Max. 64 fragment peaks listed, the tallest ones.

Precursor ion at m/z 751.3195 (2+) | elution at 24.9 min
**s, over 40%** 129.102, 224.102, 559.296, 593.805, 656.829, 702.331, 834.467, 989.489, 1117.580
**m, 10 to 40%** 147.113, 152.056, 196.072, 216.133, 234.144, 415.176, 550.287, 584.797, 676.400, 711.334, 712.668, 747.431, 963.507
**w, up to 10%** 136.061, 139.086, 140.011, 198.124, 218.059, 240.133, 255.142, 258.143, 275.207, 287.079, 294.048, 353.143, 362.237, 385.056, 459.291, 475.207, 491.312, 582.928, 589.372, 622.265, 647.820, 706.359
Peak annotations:
y1: 147.113
y2: 275.207
y3: 362.237
y6: 589.372
y7: 676.400
y8: 747.431
y9: 834.467
y10: 963.507
y12: 1117.580
y12 2+: 559.296
b2: 218.059
b3: 385.056
y1-H2O: 129.102
y12-H2O 2+: 550.287
y13-H3PO4 2+: 593.805
b3-H3PO4: 287.079
p-H3PO4 2+: 702.331
int SK-H2O: 198.124
int SK: 216.133
int GLS-H2O: 240.133
int GLS: 258.143
Best match: GC(cam)S(ph)PGESASGGLSKK
Posterior probability: 99%
Formula: C56H97N18O26PS | Calculated monoisotopic mass: 1500.6280 Da | Error: -2.3 ppm | Matched intensity: 62% | Bonds covered: 10 of 14 | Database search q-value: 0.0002 | Stretches of unproven order: G1-C2, P4-G5, G10-L12

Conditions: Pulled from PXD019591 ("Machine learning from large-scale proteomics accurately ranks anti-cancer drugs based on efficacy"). The sample analysed here came from Homo sapiens. Digestion enzyme: trypsin. The mass spectrometer was Q Exactive Plus.